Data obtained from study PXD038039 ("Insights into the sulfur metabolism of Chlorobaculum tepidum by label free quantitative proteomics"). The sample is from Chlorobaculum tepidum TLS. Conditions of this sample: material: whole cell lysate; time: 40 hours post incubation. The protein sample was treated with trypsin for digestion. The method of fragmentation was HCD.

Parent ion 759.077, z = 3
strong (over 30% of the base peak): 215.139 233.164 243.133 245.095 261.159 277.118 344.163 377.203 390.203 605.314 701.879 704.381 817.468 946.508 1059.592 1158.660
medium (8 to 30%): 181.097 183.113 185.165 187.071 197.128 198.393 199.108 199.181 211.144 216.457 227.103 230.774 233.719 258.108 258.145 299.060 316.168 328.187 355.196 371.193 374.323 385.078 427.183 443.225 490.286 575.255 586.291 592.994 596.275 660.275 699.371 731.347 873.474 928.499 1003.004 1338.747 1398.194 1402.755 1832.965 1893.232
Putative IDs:
1. IFELAGELPM[+15.9949]VIEIVDITEK (confident, 99%)
Mods: oxidation on M10; Elemental formula: C104H171N21O33S; Theoretical neutral mass: 2274.2069 Da; Cleavages seen: 11 of 19; From protein: Uncharacterized protein (CT2101, Q8KAQ5); Residues: 60-79
Fragment ions:
187.07  GE internal
197.13  IT-H2O internal
211.14  LP internal
215.14  IT internal
233.16  a2
243.13  EL internal
245.10  PM[+15.9949] internal
258.11  AGE internal
258.15  y2-H2O
261.16  b2
277.12  FE internal
328.19  IVD internal
344.16  PM[+15.9949]V internal
371.19  ELAG internal
377.20  y3
390.20  b3
490.29  y4
586.29  PM[+15.9949]VIE internal
605.31  y5
699.37  PM[+15.9949]VIEI internal
701.88  y12++
704.38  y6
817.47  y7
873.47  b8
928.50  y8-H2O
946.51  y8
1059.59  y9
1158.66  y10
1338.75  y12-CH4SO
1402.76  y12